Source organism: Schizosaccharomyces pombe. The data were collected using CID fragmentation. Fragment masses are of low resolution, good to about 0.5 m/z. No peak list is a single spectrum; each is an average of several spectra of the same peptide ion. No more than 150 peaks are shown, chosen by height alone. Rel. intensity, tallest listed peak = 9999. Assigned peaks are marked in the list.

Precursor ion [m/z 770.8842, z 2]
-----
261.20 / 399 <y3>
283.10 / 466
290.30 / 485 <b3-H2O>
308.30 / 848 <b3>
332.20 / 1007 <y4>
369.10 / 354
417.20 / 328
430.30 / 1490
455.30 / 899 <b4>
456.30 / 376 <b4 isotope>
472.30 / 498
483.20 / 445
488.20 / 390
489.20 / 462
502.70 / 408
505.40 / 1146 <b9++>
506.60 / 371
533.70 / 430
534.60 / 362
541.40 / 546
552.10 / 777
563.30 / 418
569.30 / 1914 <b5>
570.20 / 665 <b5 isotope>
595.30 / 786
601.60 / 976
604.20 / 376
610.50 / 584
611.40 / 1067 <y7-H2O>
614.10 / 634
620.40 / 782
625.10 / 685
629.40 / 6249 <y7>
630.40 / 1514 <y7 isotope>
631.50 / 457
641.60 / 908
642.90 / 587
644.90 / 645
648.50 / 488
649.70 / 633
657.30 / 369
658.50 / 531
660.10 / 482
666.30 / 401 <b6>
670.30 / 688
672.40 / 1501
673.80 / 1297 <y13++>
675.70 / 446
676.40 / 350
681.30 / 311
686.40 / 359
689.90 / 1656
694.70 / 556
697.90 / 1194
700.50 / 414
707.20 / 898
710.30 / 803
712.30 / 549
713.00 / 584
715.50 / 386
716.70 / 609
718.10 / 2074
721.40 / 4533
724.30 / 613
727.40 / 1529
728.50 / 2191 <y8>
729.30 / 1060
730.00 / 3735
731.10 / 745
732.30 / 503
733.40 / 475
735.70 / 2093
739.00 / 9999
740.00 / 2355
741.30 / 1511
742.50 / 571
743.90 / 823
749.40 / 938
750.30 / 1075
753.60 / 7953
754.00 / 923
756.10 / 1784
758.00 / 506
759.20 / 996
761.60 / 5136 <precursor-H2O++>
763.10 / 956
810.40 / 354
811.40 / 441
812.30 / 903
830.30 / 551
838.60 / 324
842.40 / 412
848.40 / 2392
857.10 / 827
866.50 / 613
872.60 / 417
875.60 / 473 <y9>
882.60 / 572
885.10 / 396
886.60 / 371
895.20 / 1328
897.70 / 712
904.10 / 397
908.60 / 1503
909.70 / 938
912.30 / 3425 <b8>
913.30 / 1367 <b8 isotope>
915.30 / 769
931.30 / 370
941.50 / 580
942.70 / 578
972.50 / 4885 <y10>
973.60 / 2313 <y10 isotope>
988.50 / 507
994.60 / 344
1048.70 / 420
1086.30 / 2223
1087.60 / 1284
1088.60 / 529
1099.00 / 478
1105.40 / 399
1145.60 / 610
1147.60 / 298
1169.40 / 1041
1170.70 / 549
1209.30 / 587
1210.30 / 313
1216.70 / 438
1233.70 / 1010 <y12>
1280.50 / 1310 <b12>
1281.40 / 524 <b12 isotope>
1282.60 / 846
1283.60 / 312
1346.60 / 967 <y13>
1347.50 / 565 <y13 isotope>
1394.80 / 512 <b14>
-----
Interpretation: GHLM[Oxidation]NPM[Oxidation]VPSLAGGK
Chance of being right: 99%
Mods: oxidation on M4 and oxidation on M7
Calculated mass: 1539.7538 Da
Explained intensity: 29%
Cleavages seen: 11 of 14
Organism: Schizosaccharomyces pombe
Order not fixed by the main ion series: G1-H2, S10-L11